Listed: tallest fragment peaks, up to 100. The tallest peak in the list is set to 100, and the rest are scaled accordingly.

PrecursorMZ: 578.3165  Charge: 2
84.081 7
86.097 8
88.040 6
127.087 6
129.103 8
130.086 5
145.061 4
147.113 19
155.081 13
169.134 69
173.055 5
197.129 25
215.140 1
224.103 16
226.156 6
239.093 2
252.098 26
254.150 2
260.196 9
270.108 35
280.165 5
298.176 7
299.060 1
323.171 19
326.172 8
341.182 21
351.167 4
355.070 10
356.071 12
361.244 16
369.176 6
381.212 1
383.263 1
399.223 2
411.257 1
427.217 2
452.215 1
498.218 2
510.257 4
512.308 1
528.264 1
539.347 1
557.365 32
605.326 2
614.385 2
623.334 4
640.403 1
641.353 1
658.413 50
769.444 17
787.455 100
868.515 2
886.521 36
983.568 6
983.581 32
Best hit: DGPVETPVTIK [firm]
Mods: none
Monoisotopic mass: 1154.6183 Da
Explained intensity: 87%
Cleavages seen: 8 of 10
From protein: Uncharacterized protein (NVIE_011380, A0A060HFH9)
Taxon: Nitrososphaera viennensis
Residues the ladder does not order: D1-G2, P7-V8
Annotation:
| m/z | ion |
|---|---|
| 787.455 | y7 |
| 169.134 | PV-CO internal |
| 658.413 | y6 |
| 886.521 | y8 |
| 270.108 | b3 |
| 557.365 | y5 |
| 983.581 | y9 |
| 252.098 | b3-H2O |
| 197.129 | PV internal |
| 341.182 | a4 |
| 147.113 | y1 |
| 769.444 | y7-H2O |
| 361.244 | y3 |
| 155.081 | GP internal |
| 260.196 | y2 |
| 326.172 | PVE internal |
| 129.103 | y1-H2O |
| 86.097 | imm. L/I |
| 298.176 | TPV internal |
| 84.081 | imm. K-NH3 |
| 88.040 | a1 |
| 369.176 | b4 |
| 127.087 | GP-CO internal |
| 173.055 | b2 |
| 280.165 | TPV-H2O internal |
| 130.086 | y1-NH3 |
| 351.167 | b4-H2O |
| 145.061 | a2 |
| 254.150 | GPV internal |
| 399.223 | TPVT internal |
| 427.217 | PVET internal |
| 868.515 | y8-H2O |
| 498.218 | b5 |
| 411.257 | PVTI internal |
| 640.403 | y6-H2O |
| 215.140 | TI internal |

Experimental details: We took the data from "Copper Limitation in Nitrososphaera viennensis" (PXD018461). The sample was prepared from Nitrososphaera viennensis EN76. Sample details: strain: EN76; material: cells; treatment: copper limitation (TETA chelator); time: 13 days; extract: TRIzol protein extract. Protease used: trypsin. Acquisition instrument: Q Exactive Plus. Peaks come from MaxQuant's processed lists, in which most multiply charged fragments are given as 1+.